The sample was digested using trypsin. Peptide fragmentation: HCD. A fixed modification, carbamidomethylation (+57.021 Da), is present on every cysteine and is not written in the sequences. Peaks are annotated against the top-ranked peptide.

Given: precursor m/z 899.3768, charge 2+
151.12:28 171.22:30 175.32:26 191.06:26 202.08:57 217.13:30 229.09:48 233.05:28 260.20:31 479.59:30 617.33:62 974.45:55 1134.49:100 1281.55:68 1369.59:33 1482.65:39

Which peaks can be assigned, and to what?
260.20 y2, 617.33 y5, 974.45 y8, 1134.49 y9, 1281.55 y10, 1482.65 y12, 202.08 b2, 229.09 internal-NN

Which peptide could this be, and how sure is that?
NSNNSFCNNEENNLK (prob. 99%)